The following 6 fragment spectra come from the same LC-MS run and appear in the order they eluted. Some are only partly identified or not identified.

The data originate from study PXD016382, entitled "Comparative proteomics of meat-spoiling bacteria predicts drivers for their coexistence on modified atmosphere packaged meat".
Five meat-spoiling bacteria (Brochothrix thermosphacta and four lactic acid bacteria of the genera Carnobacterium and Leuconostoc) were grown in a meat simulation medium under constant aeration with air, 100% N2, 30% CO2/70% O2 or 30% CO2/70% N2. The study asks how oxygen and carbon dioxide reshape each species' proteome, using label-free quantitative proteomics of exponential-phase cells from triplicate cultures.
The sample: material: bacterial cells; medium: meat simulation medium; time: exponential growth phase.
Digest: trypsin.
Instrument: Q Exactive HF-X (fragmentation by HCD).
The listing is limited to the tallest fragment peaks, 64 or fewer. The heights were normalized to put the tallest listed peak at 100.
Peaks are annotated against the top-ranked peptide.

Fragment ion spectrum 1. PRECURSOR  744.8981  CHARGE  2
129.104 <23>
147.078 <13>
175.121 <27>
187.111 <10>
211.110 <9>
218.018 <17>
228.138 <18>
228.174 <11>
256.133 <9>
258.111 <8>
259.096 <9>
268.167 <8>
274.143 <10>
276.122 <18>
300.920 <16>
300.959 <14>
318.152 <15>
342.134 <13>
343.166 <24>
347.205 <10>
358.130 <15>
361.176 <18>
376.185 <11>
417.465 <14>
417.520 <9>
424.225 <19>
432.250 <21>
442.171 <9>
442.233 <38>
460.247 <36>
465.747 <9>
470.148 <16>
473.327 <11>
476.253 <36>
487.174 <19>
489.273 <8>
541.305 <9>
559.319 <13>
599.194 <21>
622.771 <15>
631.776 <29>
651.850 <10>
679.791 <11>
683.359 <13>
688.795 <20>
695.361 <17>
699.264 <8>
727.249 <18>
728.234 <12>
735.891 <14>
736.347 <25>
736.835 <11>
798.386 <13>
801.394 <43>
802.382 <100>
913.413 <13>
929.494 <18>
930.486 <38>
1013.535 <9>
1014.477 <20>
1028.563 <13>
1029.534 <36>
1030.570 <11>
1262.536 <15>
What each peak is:
175.12 → y1
187.11 → b2
256.13 → b3-18
274.14 → b3
343.17 → b4-18
347.21 → y3
361.18 → b4
432.25 → a5
442.23 → b5-18
460.25 → b5
465.75 → y8^2
476.25 → y4
541.31 → b6-18
559.32 → b6
651.85 → y12^2
695.36 → y13^2
735.89 → precursor-18^2
802.38 → y7
930.49 → y8
1013.54 → b10
1029.53 → y9
Peptide call: VSSSVVKPNN(deam)EATR (confident, 98%)

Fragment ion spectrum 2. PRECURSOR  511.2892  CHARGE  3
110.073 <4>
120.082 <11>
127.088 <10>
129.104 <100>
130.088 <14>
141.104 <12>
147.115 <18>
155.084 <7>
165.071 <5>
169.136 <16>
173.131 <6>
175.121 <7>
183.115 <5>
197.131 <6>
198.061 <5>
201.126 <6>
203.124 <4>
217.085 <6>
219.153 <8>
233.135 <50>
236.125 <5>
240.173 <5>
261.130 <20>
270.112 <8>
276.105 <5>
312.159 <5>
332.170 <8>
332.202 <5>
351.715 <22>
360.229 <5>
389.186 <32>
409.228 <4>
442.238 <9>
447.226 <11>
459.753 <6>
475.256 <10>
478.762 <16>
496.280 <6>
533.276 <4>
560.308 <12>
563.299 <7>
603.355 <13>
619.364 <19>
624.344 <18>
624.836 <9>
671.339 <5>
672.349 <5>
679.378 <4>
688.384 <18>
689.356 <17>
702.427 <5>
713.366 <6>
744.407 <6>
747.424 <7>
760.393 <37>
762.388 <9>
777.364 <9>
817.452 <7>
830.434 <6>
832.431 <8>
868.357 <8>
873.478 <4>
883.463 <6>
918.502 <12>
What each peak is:
129.10 → a1
130.09 → y1-17
147.12 → y1
351.72 → y6^2
360.23 → y3
409.23 → y7^2
459.75 → y8^2
475.26 → y4
603.36 → y5
624.34 → y11^2
679.38 → y12-18^2
688.38 → y12^2
702.43 → y6
817.45 → y7
830.43 → b7
918.50 → y8
Peptide call: (cam)-VKDTITDVKDNVK (fairly confident, 85%)

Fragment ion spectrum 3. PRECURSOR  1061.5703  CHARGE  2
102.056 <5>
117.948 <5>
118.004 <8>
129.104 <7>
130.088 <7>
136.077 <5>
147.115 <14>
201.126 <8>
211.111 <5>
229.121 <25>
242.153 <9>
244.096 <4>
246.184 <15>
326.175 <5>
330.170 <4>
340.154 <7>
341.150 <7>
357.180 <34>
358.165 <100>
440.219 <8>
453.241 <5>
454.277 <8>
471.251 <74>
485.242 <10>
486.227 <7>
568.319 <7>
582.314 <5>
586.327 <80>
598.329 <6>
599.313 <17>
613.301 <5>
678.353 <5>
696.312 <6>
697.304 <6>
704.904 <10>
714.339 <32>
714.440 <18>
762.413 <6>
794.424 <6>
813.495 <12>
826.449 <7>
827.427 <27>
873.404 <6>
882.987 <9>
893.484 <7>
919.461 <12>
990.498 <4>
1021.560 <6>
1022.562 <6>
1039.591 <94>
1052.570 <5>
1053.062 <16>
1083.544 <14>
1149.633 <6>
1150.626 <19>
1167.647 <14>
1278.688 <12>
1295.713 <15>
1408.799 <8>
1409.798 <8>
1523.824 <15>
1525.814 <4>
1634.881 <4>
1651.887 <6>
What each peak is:
102.06 → immonium E
129.10 → y1-18
130.09 → y1-17
147.12 → y1
201.13 → a2
211.11 → b2-18
229.12 → b2
242.15 → internal LQ
244.10 → internal QD
246.18 → y2
326.18 → internal PEV
330.17 → a3
340.15 → b3-18
341.15 → internal PNE
357.18 → internal LQD
358.17 → b3
440.22 → internal PNEV
453.24 → b4-18
471.25 → b4
485.24 → internal QDLQ
486.23 → internal ELQD
568.32 → y5-18
586.33 → y5
599.31 → b5
704.90 → y12^2
714.34 → b6
762.41 → y13^2
813.50 → y7
826.45 → y14^2
827.43 → b7
882.99 → y15^2
1022.56 → y9-17
1039.59 → y9
1052.57 → precursor-18^2
1053.06 → precursor-17^2
1083.54 → b9
1149.63 → y10-18
1150.63 → y10-17
1167.65 → y10
1278.69 → y11-17
1295.71 → y11
1408.80 → y12
1409.80 → y12 13C
1523.82 → y13
1651.89 → y14
Peptide call: (fo)-SLELQDLQQPEVKPNEVK (tentative, 50%) or S(fo)LELQDLQQPEVKPNEVK (tentative, 40%)
Same sequence; the site is what is uncertain.

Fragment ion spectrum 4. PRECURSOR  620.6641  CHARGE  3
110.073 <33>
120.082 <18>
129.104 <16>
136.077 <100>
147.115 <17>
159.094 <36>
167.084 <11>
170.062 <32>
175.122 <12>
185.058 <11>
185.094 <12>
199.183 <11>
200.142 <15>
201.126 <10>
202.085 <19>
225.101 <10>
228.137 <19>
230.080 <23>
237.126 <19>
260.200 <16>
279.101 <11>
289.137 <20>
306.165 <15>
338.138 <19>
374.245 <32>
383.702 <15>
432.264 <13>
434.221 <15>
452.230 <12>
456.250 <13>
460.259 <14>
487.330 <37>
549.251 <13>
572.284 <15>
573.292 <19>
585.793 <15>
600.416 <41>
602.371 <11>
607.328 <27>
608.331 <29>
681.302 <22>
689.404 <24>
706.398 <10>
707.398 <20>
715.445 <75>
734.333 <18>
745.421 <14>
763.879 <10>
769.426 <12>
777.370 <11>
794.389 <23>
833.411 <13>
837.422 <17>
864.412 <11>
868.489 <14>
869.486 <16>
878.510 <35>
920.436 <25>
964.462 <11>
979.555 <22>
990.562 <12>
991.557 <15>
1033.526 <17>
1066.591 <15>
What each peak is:
110.07 → immonium H
129.10 → y1-18
136.08 → immonium Y
147.12 → y1
185.06 → b2-17
200.14 → internal NL-28
201.13 → internal SL
202.09 → b2
228.14 → internal NL
260.20 → y2
279.10 → internal YD
374.25 → y3
452.23 → internal HNLS
456.25 → internal DLLN
487.33 → y4
549.25 → b5-18
600.42 → y5
681.30 → b6
715.45 → y6
777.37 → b7-17
794.39 → b7
878.51 → y7
964.46 → b9-18
979.56 → y8
1066.59 → y9
Peptide call: NSLS(fo)HNLSTYDLLNIK (leaning, 70%) or NS(fo)LSHNLSTYDLLNIK (doubtful, 10%) or (fo)-NSLSHNLSTYDLLNIK (doubtful, 5%)
Same sequence; the site is what is uncertain.

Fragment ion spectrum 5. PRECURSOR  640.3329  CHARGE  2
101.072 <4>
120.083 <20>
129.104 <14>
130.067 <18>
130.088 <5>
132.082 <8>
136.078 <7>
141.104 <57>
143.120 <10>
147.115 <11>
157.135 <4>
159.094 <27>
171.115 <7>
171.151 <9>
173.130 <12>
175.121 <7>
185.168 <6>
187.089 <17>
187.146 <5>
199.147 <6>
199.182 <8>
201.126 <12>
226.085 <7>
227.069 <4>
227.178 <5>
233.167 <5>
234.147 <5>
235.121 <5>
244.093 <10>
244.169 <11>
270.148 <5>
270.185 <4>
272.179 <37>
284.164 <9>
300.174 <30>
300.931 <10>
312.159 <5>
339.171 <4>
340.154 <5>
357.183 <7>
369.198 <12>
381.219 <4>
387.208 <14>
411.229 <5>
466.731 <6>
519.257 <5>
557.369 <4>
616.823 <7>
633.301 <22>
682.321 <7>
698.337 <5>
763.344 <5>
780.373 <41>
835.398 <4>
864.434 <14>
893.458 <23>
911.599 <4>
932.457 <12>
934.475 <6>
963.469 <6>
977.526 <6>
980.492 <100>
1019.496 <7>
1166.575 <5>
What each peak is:
120.08 → immonium F
159.09 → immonium W
173.13 → internal SL-28
175.12 → y1
201.13 → internal SL
272.18 → a2
300.17 → b2
369.20 → b3-18
387.21 → b3
519.26 → y4
633.30 → y5
763.34 → y6-17
780.37 → y6
893.46 → y7
963.47 → y8-17
980.49 → y8
1166.58 → y9
Peptide call: LWSLFNTT(fo)NR (tentative, 45%) or LWSLFNT(fo)TNR (tentative, 45%)
Same sequence; the site is what is uncertain.

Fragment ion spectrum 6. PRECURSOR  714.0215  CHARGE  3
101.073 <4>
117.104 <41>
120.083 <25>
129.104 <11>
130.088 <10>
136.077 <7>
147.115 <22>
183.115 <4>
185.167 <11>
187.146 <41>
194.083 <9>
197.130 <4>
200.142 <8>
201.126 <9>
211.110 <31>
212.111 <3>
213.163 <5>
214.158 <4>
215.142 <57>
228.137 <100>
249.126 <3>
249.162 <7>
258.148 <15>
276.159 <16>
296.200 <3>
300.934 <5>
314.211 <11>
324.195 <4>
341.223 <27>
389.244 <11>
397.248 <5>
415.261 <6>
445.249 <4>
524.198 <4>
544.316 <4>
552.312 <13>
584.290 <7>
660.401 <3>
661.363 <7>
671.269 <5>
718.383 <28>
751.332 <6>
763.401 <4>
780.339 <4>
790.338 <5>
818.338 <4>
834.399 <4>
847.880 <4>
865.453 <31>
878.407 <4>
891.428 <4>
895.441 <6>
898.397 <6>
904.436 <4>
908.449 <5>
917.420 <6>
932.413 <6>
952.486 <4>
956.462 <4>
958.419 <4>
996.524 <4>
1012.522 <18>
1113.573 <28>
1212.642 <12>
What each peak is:
101.07 → immonium Q
120.08 → immonium F
129.10 → y1-18
130.09 → y1-17
136.08 → immonium Y
147.12 → y1
183.12 → internal VT-18
185.17 → internal LV-28
200.14 → a2
201.13 → internal VT
211.11 → b2-17
213.16 → internal LV
228.14 → b2
258.15 → y2-18
276.16 → y2
324.20 → b3-17
341.22 → b3
389.24 → y3
552.31 → y4
751.33 → b7
763.40 → y6-18
898.40 → b8
Peptide call: VQLVGDDFFVTNTQYLEK with an aluminium ion in place of three protons (+23.958 Da); the site is not settled (fairly confident, 90%)